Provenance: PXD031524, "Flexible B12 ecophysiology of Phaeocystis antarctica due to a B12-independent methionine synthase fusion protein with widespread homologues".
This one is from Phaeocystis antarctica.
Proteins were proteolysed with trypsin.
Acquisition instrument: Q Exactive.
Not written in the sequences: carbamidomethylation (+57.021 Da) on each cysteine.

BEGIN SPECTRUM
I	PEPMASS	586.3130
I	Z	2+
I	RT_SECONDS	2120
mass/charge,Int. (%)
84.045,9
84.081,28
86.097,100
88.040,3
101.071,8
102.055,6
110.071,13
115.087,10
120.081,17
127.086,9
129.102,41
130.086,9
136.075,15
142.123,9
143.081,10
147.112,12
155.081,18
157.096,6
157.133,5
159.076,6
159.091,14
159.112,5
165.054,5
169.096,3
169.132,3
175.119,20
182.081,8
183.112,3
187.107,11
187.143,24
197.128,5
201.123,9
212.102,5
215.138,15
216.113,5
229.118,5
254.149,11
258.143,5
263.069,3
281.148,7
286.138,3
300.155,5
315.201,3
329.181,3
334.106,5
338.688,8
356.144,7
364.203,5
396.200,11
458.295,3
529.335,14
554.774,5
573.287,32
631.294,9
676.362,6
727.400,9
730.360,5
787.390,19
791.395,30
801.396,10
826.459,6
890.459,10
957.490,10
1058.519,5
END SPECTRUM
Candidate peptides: {"ITGVEVPEEAK": "99%"}
Elemental formula: C51H86N12O19
Calculated monoisotopic mass: 1170.6132 Da
Error: -1.5 ppm
Share of listed intensity explained: 47%
Precursor neutral mass: 1170.611 Da
Order not fixed by the main ion series: I1-T2, G3-V4, E5-V6, P7-A10
Peak annotations:
imm(E-H2O) 84.045
imm(K-NH3) 84.081
imm(L/I) 86.097
imm(E) 102.055
y1-H2O 129.102
y1-NH3 130.086
y1 147.112
a2 187.143
b2-H2O 197.128
y2-NH3 201.123
b2 215.138
b3-H2O 254.149
internal TGV 258.143
internal GVE 286.138
y3-H2O 329.181
internal PEE 356.144
y5 573.287
y7 801.396
y9 957.490